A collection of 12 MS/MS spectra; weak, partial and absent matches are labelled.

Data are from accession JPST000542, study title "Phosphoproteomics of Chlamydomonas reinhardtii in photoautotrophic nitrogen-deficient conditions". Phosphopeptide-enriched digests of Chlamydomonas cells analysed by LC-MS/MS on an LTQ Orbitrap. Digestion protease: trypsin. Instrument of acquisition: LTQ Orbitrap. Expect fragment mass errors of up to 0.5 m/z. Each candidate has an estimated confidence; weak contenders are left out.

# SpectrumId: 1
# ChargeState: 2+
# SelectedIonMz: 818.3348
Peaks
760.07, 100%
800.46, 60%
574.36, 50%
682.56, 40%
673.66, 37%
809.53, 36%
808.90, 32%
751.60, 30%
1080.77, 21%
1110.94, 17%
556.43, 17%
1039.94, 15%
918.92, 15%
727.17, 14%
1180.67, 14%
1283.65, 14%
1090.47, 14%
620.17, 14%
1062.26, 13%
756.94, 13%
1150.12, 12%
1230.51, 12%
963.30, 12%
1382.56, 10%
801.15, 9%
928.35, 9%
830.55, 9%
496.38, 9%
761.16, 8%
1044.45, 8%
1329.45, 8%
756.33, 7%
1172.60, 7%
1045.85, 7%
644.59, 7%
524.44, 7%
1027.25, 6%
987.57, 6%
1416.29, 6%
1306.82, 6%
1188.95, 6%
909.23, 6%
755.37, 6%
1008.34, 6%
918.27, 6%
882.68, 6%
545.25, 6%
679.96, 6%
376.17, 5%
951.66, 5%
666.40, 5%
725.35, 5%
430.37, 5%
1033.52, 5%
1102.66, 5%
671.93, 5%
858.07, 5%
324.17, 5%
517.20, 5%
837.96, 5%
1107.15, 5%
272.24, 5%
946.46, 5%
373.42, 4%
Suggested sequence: S[+79.9663]SSNFDTGSVGSGTPR
Confidence: tentative
Runners-up: SS[+79.9663]SNFDTGSVGSGTPR - doubtful; SSS[+79.9663]NFDTGSVGSGTPR - doubtful
Annotation, assuming the first: 272.24 [y2]; 324.17 [b3-H2O]; 373.42 [y3]; 430.37 [y4]; 556.43 [y6-H2O]; 574.36 [y6]; 620.17 [b6-H3PO4]; 673.66 [y7]; 682.56 [y14-H2O++ or b15-H3PO4++]; 760.07 [y8]; 761.16 [y8 isotope]; 800.46 [y9-NH3]; 801.15 [b7-H2O]; 809.53 [precursor-H2O++]; 946.46 [b9-NH3]; 963.30 [b9]; 1033.52 [y11]; 1044.45 [b10-H2O]; 1062.26 [b10]; 1180.67 [y12]

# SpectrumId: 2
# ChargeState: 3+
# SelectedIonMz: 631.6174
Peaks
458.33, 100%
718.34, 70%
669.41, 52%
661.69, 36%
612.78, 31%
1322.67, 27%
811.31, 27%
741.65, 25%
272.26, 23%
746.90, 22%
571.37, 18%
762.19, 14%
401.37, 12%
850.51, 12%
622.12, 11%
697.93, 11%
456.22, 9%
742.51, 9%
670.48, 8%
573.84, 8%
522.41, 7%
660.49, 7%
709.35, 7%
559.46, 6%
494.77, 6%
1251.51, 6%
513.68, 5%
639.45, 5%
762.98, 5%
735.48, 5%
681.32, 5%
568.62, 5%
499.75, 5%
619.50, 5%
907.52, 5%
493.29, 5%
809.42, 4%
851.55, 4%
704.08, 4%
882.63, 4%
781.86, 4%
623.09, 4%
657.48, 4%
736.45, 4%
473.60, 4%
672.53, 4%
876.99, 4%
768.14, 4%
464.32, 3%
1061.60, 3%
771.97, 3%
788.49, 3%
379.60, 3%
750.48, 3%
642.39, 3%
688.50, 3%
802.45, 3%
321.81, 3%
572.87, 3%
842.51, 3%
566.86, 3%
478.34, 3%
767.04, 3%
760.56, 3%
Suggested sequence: SELGS[+79.9663]PGAGASGAEALGEPR
Confidence: tentative
Runners-up: S[+79.9663]ELGSPGAGASGAEALGEPR - tentative
Annotation, assuming the first: 272.26 [y2]; 321.81 [y6++]; 401.37 [y3]; 456.22 [b5-H3PO4]; 458.33 [y4]; 571.37 [y5]; 612.78 [b15-H3PO4++ or y14-H2O++]; 622.12 [y14++]; 642.39 [y6]; 661.69 [b15++]; 669.41 [b16-H3PO4++]; 681.32 [b8-H3PO4]; 697.93 [b17-H3PO4++]; 709.35 [b16-H2O++]; 718.34 [b16++]; 746.90 [b17++]; 762.19 [b18-H3PO4++]; 802.45 [b18-H2O++]; 809.42 [b10-H3PO4]; 811.31 [b18++ or b19-H3PO4++]; 842.51 [y8]; 907.52 [b10]; 1251.51 [b14]; 1322.67 [b15 or y15-NH3]

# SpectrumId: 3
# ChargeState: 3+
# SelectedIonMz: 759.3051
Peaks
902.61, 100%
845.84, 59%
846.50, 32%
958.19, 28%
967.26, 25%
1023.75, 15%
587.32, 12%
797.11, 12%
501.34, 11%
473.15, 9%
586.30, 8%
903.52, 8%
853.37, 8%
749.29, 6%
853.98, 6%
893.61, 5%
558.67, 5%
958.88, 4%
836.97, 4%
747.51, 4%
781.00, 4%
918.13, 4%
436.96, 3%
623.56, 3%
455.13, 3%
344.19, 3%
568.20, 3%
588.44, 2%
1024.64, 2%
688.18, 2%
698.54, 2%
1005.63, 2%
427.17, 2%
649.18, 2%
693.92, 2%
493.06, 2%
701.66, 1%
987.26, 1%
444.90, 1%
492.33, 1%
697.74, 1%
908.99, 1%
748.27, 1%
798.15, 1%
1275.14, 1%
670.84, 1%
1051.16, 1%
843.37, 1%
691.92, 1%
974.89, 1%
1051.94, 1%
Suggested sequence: DDLELYDS[+79.9663]EDEREPWER
Confidence: confident
Calculated monoisotopic mass: 2274.8954 Da
Precursor error: -0.9 ppm
Cleavages seen: 10 of 16
Order not fixed by the main ion series: D7-S8, E9-D10, P14-R17
Annotation: 344.19 [b3]; 436.96 [y6++]; 455.13 [b4-H2O]; 473.15 [b4]; 501.34 [y7++]; 568.20 [b5-H2O]; 586.30 [b5]; 587.32 [y4]; 588.44 [y4 isotope]; 623.56 [y9++]; 749.29 [b6]; 781.00 [b12++]; 797.11 [y12-H3PO4++]; 853.37 [y13-H3PO4++]; 902.61 [y13++]; 918.13 [y14-H3PO4++]; 958.19 [y14-H2O++ or y14-NH3++]; 967.26 [y14++]; 1023.75 [y15++]

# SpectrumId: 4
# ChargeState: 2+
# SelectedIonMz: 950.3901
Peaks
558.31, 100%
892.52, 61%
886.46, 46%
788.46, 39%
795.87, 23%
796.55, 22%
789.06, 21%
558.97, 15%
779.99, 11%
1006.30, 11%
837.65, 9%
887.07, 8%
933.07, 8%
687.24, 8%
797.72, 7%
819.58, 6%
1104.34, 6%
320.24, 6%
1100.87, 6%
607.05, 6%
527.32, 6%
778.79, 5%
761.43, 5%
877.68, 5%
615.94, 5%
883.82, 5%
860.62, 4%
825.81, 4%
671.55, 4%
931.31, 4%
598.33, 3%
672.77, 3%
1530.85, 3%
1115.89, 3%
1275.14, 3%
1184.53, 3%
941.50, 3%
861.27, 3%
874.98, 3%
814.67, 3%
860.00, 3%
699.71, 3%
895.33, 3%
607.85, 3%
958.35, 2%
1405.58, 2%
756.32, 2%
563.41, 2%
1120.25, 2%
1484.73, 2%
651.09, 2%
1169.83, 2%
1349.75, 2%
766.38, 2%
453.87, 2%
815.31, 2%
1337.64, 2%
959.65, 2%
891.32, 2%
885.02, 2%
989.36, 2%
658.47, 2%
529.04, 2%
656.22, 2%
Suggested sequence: [+42.0106]-S[+79.9663]DSEEDYRPTAPSAPR
Confidence: confident
Calculated monoisotopic mass: 1898.7684 Da
Precursor error: -1.4 ppm
Cleavages seen: 6 of 15
Order not fixed by the main ion series: S1-D2, S3-E5, Y7-R8, P9-T10, P12-R16
Annotation: 527.32 [y5]; 558.31 [y10++]; 598.33 [y6]; 615.94 [y11++]; 687.24 [b6-H3PO4]; 788.46 [y14++]; 796.55 [y8]; 797.72 [y8 isotope]; 941.50 [precursor-H2O++]; 1006.30 [b8-H3PO4]; 1104.34 [b8]; 1184.53 [b9-NH3]

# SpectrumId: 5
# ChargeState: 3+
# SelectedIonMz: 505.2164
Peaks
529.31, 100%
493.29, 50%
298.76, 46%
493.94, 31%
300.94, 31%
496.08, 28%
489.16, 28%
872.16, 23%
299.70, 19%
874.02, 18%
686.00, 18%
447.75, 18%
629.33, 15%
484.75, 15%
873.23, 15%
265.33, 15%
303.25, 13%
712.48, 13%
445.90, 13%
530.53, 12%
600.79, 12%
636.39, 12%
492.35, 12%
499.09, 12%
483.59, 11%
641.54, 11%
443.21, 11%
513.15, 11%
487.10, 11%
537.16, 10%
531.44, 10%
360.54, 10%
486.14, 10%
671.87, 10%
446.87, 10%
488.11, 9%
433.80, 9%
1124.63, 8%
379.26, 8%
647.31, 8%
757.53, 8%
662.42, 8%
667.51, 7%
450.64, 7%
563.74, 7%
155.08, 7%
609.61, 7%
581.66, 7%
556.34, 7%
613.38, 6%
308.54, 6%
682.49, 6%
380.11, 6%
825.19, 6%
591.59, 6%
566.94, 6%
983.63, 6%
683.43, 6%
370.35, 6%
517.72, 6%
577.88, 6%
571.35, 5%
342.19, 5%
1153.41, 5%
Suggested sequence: S[+79.9663]TSMAAQDLPEQR
Confidence: tentative
Runners-up: STS[+79.9663]MAAQDLPEQR - doubtful; ST[+79.9663]SMAAQDLPEQR - doubtful
Annotation, assuming the first: 265.33 [y4++]; 303.25 [y2]; 379.26 [y6++ or b7++]; 443.21 [y7++]; 487.10 [b4]; 493.29 [b9++]; 529.31 [y4]; 629.33 [b6]; 757.53 [y6]; 872.16 [b8]; 873.23 [b8 isotope]

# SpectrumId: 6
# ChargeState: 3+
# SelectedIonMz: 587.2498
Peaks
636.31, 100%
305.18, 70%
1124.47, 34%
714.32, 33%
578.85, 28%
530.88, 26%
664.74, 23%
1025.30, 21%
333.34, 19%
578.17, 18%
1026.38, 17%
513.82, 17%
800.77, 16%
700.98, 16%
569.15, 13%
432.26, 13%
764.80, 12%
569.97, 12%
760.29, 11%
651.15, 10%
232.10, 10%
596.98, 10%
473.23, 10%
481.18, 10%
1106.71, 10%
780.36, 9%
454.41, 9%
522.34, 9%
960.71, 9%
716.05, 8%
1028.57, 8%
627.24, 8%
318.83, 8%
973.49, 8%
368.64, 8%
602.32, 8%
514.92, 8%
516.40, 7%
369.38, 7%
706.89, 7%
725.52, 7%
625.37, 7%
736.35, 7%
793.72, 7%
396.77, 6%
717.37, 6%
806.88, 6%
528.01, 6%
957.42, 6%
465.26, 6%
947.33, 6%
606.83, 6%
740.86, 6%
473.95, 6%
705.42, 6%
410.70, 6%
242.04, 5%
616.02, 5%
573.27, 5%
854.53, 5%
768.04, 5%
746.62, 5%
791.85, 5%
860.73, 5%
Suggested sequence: GS[+79.9663]GDGGGTAGGGGGVFGVTGR
Confidence: fairly confident
Runners-up: GSGDGGGT[+79.9663]AGGGGGVFGVTGR - doubtful
Calculated monoisotopic mass: 1758.7323 Da
Precursor error: -2.7 ppm
Cleavages seen: 8 of 20
Order not fixed by the main ion series: G1-G6, T8-G13, F16-G17, G20-R21
Annotation, assuming the first: 232.10 [y2]; 318.83 [y6++]; 396.77 [y8++]; 432.26 [y4]; 473.23 [y11-H2O++]; 513.82 [b15-H3PO4++]; 596.98 [y14++]; 625.37 [y15++]; 627.24 [b16-H2O++]; 636.31 [y6]; 651.15 [b8-H2O]; 664.74 [b17++]; 705.42 [b18-H2O++]; 714.32 [b18++]; 716.05 [b19-H3PO4++]; 717.37 [y7-H2O]; 764.80 [b19++]; 1025.30 [b14]; 1124.47 [b15]

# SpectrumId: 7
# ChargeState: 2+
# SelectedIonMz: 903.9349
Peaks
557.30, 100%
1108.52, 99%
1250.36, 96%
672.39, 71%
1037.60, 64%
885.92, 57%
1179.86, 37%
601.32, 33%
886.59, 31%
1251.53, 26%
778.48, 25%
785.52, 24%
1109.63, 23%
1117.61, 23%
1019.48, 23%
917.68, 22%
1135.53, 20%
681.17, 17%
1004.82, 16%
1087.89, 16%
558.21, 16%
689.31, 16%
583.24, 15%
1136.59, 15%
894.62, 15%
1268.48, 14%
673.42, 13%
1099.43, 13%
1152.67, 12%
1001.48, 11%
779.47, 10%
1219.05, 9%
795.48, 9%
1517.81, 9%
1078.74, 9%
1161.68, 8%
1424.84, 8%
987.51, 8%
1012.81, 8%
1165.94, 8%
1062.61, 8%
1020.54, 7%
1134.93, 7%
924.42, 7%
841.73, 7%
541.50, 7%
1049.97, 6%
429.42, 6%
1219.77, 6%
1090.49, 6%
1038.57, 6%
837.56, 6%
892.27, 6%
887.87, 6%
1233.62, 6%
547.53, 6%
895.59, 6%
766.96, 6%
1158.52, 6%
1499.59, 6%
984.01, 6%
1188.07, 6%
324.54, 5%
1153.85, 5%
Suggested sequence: S[+79.9663]AGSGSTAPLLIDPSTPR
Confidence: leaning
Runners-up: SAGS[+79.9663]GSTAPLLIDPSTPR - doubtful
Annotation, assuming the first: 429.42 [b6-H3PO4]; 557.30 [y5]; 558.21 [y5 isotope]; 601.32 [b8-H3PO4]; 672.39 [y6]; 673.42 [y6 isotope]; 681.17 [b8-H2O]; 785.52 [y7]; 924.42 [b11-H3PO4]; 1037.60 [b12-H3PO4]; 1038.57 [b12-H3PO4 isotope]; 1090.49 [y10-H2O]; 1108.52 [y10]; 1109.63 [y10 isotope]; 1117.61 [b12-H2O]; 1135.53 [b12]; 1136.59 [b12 isotope]; 1152.67 [b13-H3PO4]; 1153.85 [b13-H3PO4 isotope]; 1161.68 [y11-H2O]; 1179.86 [y11]; 1250.36 [b13]; 1251.53 [b13 isotope]; 1424.84 [y14]; 1517.81 [b16-H2O]

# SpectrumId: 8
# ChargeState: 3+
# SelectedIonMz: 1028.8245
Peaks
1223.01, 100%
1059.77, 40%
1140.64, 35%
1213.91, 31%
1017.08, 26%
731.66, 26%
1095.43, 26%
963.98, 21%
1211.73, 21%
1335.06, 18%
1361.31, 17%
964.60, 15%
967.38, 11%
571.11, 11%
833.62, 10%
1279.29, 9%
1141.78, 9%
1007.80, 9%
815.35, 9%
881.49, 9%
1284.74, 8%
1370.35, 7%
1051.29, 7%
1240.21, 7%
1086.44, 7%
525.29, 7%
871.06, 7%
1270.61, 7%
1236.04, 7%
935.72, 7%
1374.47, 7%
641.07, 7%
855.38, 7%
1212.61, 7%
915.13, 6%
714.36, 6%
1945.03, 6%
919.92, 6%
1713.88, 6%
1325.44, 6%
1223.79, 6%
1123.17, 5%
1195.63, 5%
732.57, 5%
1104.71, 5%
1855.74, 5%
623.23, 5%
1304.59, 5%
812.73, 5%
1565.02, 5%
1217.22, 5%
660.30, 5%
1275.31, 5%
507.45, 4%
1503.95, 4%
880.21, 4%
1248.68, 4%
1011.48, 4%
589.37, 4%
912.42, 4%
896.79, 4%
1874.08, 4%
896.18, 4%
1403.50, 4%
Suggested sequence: S[+79.9663]TSATLPSAAPSTATGAASYAPAQLAAATANGR
Confidence: tentative
Runners-up: STS[+79.9663]ATLPSAAPSTATGAASYAPAQLAAATANGR - doubtful; ST[+79.9663]SATLPSAAPSTATGAASYAPAQLAAATANGR - doubtful
Annotation, assuming the first: 571.11 [y12++]; 589.37 [y6]; 623.23 [b6-H2O]; 660.30 [y7]; 714.36 [y8-NH3]; 731.66 [y15++ or y8]; 881.49 [y19++]; 963.98 [b21-H2O++]; 967.38 [b10]; 1007.80 [b23-H3PO4++]; 1059.77 [y23++]; 1095.43 [y24++]; 1140.64 [y12]; 1141.78 [y12 isotope]; 1211.73 [y13]; 1212.61 [y13 isotope]; 1223.01 [y27++]; 1248.68 [b27++]; 1275.31 [b28-H2O++]; 1279.29 [y28++]; 1335.06 [b29++]; 1361.31 [b30-H2O++]; 1370.35 [b30++]; 1945.03 [b21]

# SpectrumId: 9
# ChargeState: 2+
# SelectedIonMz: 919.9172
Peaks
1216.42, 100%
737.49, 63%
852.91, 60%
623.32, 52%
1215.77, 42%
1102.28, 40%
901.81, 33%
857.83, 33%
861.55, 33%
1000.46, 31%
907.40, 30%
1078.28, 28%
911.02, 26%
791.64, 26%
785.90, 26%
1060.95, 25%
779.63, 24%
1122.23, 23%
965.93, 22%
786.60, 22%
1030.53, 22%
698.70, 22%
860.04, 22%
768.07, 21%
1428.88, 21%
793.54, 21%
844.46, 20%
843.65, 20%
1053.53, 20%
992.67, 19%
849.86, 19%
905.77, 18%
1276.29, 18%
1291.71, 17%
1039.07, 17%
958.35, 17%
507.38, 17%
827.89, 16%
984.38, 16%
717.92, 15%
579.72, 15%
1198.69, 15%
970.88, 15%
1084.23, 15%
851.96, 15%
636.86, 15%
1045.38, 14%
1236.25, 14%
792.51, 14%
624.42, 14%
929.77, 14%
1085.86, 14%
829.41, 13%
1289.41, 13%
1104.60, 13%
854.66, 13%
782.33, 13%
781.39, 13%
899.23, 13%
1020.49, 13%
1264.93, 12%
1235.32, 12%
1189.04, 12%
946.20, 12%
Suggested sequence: [-17.0265]-QLGTLQLGSGDYPSS[+79.9663]PR
Confidence: leaning
Runners-up: [-17.0265]-QLGTLQLGSGDYPS[+79.9663]SPR - doubtful
Annotation, assuming the first: 623.32 [y5]; 737.49 [b7]; 779.63 [y14++]; 786.60 [y6]; 911.02 [precursor-H2O++]; 958.35 [y8]; 1045.38 [y9]; 1053.53 [b11]; 1102.28 [y10]; 1198.69 [b12-H2O]; 1215.77 [y11]; 1216.42 [b12]

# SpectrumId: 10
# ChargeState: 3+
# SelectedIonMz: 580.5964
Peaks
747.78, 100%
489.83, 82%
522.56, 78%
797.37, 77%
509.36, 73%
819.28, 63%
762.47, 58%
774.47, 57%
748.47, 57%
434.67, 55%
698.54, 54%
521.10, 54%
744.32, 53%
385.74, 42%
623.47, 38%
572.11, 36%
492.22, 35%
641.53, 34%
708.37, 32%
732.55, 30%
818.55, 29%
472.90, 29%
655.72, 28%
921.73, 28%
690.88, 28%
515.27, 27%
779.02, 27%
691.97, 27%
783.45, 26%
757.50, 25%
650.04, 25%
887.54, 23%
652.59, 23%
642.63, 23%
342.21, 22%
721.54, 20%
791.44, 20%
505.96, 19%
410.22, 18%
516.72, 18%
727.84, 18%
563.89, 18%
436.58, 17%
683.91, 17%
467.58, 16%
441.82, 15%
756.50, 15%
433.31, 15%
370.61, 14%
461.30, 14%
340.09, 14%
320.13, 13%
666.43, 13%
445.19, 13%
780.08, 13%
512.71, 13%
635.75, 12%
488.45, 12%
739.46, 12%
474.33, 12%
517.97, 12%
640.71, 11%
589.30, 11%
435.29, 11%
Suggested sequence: RIS[+79.9663]S[+79.9663]SAGFDNTVVVK
Confidence: tentative
Runners-up: RISS[+79.9663]S[+79.9663]AGFDNTVVVK - doubtful; RIS[+79.9663]SS[+79.9663]AGFDNTVVVK - doubtful
Annotation, assuming the first: 410.22 [b7++]; 434.67 [b8-H3PO4++]; 461.30 [y8++]; 489.83 [y9++]; 492.22 [b9-H3PO4++]; 652.59 [y12++]; 698.54 [b12++]; 744.32 [b6-H2O]; 747.78 [b13++]; 762.47 [b6]; 774.47 [y7]; 797.37 [b14++]; 819.28 [b7]

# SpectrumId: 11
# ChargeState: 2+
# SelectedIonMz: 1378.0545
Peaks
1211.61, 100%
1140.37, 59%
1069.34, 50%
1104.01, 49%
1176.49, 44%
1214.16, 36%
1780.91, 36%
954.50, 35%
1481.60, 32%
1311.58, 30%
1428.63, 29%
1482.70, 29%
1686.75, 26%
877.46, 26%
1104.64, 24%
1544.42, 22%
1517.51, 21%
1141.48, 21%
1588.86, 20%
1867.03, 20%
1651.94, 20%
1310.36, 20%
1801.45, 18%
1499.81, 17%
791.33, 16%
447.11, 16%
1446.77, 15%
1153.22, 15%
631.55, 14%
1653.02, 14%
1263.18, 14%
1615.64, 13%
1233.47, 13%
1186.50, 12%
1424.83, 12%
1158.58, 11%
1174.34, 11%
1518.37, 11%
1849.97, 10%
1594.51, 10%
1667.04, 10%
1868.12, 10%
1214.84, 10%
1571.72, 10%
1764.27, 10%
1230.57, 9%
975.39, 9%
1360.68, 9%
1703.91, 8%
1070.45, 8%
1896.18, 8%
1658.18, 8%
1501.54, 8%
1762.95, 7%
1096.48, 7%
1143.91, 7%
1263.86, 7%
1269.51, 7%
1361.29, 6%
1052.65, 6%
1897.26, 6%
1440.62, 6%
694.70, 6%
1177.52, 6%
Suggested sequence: DDGYIS[+79.9663]EDEGLGNVAADYC[+57.0215]AIDGAGK
Confidence: confident
Calculated monoisotopic mass: 2754.1004 Da
Precursor error: -2.2 ppm
Cleavages seen: 15 of 25
Order not fixed by the main ion series: G3-Y4, S6-D8, C19-I21, D22-K26
Annotation: 447.11 [y5]; 791.33 [y8]; 877.46 [b8-H3PO4]; 954.50 [y9]; 975.39 [b8]; 1069.34 [y10]; 1070.45 [y10 isotope]; 1096.48 [y21++]; 1104.01 [y22-H3PO4++ or b9]; 1140.37 [y11]; 1141.48 [y11 isotope]; 1143.91 [y22-H2O++]; 1153.22 [y22++]; 1176.49 [b11-H3PO4]; 1177.52 [b11-H3PO4 isotope]; 1211.61 [y12]; 1214.16 [y24-H3PO4++]; 1233.47 [b12-H3PO4]; 1263.18 [y24++]; 1310.36 [y13]; 1311.58 [y25-H2O++]; 1424.83 [y14]; 1481.60 [y15]; 1482.70 [y15 isotope]; 1517.51 [b15-H3PO4]; 1518.37 [b15-H3PO4 isotope]; 1544.42 [b14]; 1594.51 [y16]; 1615.64 [b15]; 1651.94 [y17]; 1653.02 [y17 isotope]; 1686.75 [b16]; 1762.95 [y18-H2O]; 1780.91 [y18]; 1801.45 [b17]

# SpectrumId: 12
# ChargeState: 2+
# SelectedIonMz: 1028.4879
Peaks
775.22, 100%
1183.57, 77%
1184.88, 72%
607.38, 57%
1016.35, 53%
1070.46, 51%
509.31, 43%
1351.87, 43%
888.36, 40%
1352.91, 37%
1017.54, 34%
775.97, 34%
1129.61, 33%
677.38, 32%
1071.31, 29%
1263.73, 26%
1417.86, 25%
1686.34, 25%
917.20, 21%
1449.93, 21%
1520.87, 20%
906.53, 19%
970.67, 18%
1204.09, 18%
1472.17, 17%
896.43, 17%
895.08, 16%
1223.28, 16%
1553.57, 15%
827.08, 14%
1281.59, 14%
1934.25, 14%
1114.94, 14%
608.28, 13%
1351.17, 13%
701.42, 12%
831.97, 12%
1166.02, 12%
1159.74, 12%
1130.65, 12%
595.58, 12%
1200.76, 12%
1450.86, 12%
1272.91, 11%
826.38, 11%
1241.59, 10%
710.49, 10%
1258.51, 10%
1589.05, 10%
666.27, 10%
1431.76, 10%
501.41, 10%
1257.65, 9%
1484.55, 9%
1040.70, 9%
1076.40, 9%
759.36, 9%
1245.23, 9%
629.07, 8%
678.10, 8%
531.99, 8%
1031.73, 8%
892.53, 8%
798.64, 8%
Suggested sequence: GSFIS[+79.9663]GGLGALGALPAPAS[+79.9663]PR
Confidence: leaning
Runners-up: GS[+79.9663]FISGGLGALGALPAPAS[+79.9663]PR - doubtful
Annotation, assuming the first: 509.31 [y5-H3PO4]; 607.38 [y5]; 608.28 [y5 isotope]; 629.07 [b6]; 677.38 [y7-H3PO4]; 678.10 [y6]; 701.42 [b8-H3PO4]; 775.22 [y7]; 826.38 [y17++]; 888.36 [y8]; 892.53 [b20-H3PO4++]; 1016.35 [y10]; 1017.54 [y10 isotope]; 1031.73 [y11-H3PO4]; 1040.70 [b11]; 1070.46 [b13-H3PO4]; 1071.31 [b13-H3PO4 isotope]; 1129.61 [y11]; 1130.65 [y11 isotope]; 1159.74 [y13-H3PO4]; 1183.57 [b14-H3PO4]; 1200.76 [y12]; 1257.65 [y13]; 1263.73 [b14-H2O]; 1272.91 [y14-H3PO4]; 1281.59 [b14]; 1351.87 [b16-H3PO4]; 1352.91 [b16-H3PO4 isotope]; 1431.76 [b16-H2O]; 1449.93 [b16]; 1450.86 [b16 isotope]; 1484.55 [y16]; 1553.57 [y17-H3PO4]